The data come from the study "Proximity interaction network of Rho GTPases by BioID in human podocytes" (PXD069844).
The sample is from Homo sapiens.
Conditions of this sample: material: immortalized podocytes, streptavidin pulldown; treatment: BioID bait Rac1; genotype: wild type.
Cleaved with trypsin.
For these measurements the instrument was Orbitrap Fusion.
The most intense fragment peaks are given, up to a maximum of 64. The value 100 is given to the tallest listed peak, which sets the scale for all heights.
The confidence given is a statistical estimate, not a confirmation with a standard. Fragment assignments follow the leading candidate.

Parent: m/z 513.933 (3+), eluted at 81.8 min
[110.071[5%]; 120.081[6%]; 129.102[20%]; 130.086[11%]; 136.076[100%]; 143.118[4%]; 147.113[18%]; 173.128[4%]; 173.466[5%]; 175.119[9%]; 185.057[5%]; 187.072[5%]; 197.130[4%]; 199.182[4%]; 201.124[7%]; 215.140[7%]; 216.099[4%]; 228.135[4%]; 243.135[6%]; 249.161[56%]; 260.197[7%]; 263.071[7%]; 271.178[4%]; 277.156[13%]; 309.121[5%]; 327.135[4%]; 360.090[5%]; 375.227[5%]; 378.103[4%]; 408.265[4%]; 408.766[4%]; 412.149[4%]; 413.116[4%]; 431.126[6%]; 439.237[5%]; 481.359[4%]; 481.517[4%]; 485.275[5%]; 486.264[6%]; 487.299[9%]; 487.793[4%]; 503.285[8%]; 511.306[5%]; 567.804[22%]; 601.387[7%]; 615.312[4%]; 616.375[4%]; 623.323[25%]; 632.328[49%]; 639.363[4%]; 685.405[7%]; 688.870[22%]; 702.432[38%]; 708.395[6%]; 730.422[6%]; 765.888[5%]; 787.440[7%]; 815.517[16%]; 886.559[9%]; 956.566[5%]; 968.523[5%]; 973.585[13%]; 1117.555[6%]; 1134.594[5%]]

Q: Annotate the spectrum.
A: 147.113 = y1, 260.197 = y2, 601.387 = y5, 702.432 = y6, 815.517 = y7, 408.265 = y7++, 886.559 = y8, 973.585 = y9, 487.299 = y9++, 1134.594 = y10, 567.804 = y10++, 632.328 = y11++, 688.870 = y12++, 277.156 = b2, 129.102 = y1-H2O, 130.086 = y1-NH3, 685.405 = y6-NH3, 956.566 = y9-NH3, 1117.555 = y10-NH3, 623.323 = y11-H2O++, 249.161 = a2, 197.130 = internal LT-H2O, 215.140 = internal LT, 243.135 = internal LE, 360.090 = internal EC(cm)S-H2O, 378.103 = internal EC(cm)S, 136.076 = Imm-Y, 408.766 = y7++ 13C

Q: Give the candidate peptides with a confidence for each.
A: YLEC(cm)SALTQRGLK, firm

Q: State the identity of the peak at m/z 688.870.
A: At m/z 688.870: y12++, corresponding to the last 12 residues (LECSALTQRGLK), charge 2+.

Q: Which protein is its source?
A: Ras-related C3 botulinum toxin substrate 1 (RAC1, P63000), residues 154 to 166 (other genes whose proteins hold it: 2).

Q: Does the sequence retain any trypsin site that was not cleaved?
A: n = 1; after R10.